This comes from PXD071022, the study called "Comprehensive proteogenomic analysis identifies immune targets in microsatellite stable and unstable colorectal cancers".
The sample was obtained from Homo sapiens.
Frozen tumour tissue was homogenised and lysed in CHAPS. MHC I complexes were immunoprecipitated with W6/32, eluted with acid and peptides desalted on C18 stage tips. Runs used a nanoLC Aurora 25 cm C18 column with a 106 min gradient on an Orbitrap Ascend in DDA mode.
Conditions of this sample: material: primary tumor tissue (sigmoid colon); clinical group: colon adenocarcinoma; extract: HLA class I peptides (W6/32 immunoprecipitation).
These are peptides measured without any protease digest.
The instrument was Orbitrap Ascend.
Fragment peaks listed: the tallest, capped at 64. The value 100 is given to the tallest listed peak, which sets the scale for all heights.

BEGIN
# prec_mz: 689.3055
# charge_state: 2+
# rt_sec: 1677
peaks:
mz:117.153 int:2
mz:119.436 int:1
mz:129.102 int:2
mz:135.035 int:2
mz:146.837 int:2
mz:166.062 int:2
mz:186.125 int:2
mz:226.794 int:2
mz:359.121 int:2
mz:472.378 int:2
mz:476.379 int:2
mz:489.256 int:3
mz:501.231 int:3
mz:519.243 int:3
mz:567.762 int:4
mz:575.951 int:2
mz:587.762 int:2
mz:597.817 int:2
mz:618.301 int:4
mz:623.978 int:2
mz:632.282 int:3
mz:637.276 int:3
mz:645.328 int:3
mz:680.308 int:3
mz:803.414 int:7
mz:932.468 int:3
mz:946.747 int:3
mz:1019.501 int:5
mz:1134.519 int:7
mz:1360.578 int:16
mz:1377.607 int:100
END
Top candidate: NEDSEGKEQRW
Certainty: confident
Modified residues: none | Molecular formula: C56H84N18O23 | Share of listed intensity explained: 71% | Cleavages seen: 7 of 10 | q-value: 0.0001 | Organism: Homo sapiens | Precursor neutral mass: 1376.596 Da | Order taken from the database: G6-K7, Q9-W11
Fragment ions: 1377.61 (p), 1134.52 (y9), 803.41 (y6), 1019.50 (y8), 618.30 (y4), 567.76 (y9^2), 680.31 (p-H2O^2), 932.47 (y7), 489.26 (y3), 632.28 (y10^2), 359.12 (b3)